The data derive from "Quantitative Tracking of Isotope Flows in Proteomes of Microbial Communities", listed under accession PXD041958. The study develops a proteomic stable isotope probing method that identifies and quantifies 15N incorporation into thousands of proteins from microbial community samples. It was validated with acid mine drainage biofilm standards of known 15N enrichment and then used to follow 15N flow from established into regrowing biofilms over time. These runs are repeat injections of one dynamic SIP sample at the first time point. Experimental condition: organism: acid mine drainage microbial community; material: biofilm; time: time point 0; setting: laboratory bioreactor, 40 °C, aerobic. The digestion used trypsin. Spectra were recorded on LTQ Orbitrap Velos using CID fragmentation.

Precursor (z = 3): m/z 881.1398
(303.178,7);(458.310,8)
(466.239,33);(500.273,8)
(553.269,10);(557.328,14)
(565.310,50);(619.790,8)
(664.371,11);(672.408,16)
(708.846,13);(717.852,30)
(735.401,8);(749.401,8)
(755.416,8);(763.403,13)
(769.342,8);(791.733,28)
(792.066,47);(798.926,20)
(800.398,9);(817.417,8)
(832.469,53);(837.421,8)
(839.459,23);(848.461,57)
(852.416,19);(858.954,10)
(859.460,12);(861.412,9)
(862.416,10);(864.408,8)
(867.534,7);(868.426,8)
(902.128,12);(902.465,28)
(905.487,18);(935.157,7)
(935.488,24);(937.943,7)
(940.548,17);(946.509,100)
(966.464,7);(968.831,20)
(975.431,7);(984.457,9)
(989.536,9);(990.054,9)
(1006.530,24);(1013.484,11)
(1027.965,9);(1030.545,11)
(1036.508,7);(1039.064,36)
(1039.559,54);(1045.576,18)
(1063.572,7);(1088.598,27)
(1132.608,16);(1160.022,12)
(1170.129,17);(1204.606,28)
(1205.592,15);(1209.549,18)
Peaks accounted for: y3 +GAR = 303.18 | y4 +Y = 466.24 | y5 +V = 565.31 | y6 +V = 664.37 | y8 +PA = 832.47 | y9 +N = 946.51 | y10 +V = 1045.58 | y11 +S = 1132.61 | b9 = 867.53 | b15(2+) = 755.42 | b16(2+) +S = 798.93 | b17(2+) +V = 848.46 | b18(2+) +N = 905.49 | b20(2+) +PA = 989.54 | b21(2+) +V = 1039.06 | b22(2+) +V = 1088.60 | b23(2+) +Y = 1170.13 | y14-NH3(2+) = 708.85 | b17-H2O(2+) = 839.46 | b21-NH3(2+) = 1030.55 | b21(2+) iso1 = 1039.56
Possible peptides:
#1 KIVAADAVVILDDDASVNPAVVYGAR, probability 0.90
PTMs: none | Intensity explained: 50% | Bonds covered: 9 of 25 | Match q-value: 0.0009 | Measured neutral mass: 2640.398 Da | Order taken from the database: K1-V9, I10-A15, P19-A20, G24-R26